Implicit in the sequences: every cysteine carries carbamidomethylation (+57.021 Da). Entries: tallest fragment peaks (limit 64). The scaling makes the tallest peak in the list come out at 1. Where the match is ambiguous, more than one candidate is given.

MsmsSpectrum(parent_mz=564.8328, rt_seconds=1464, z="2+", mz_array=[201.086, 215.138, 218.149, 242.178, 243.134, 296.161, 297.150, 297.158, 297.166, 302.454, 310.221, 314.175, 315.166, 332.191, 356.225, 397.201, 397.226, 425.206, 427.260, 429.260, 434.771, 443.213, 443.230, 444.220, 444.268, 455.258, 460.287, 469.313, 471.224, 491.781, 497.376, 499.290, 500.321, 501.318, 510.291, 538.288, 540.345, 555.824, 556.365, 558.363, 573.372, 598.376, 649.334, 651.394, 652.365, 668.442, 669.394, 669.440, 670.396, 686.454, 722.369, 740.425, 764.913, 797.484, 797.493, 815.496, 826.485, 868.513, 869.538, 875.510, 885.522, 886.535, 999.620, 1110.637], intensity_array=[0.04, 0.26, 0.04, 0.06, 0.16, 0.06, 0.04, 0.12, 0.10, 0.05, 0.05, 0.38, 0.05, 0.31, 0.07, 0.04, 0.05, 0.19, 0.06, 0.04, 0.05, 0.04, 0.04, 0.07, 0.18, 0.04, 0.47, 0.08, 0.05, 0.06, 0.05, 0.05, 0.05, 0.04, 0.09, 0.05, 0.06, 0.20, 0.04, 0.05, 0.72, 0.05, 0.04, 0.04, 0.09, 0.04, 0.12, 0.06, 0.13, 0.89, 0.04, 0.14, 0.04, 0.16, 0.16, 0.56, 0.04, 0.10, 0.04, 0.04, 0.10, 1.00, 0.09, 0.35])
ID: ELAEILKNAK
Probability correct: 0.99
Monoisotopic mass: 1127.6550 Da
Bond coverage: 9 of 9
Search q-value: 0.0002
Protein's organism: Escherichia coli
Observed mass: 1127.651 Da
Peptide ends: one end was not made by the enzyme
Assigned peaks: 201.086 internal-AE, 215.138 a2, 218.149 y2, 243.134 b2, 296.161 b3-18, 315.166 y3-17, 332.191 y3, 425.206 b4-18, 443.213 b4, 460.287 y4, 469.313 internal-ILKN, 491.781 b9^2+, 538.288 b5-18, 555.824 p-18^2+, 573.372 y5, 686.454 y6, 797.484 b7, 815.496 y7, 886.535 y8, 999.620 y9

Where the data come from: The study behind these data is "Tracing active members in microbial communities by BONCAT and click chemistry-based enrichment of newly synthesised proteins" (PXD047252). The study covers Saccharomyces cerevisiae and Escherichia coli str. K-12 substr. W3110. Sample details: extract: newly synthesised protein eluate (amino acid-blocked streptavidin beads). Enzyme: trypsin. Spectra from Bruker Daltonics timsTOF series.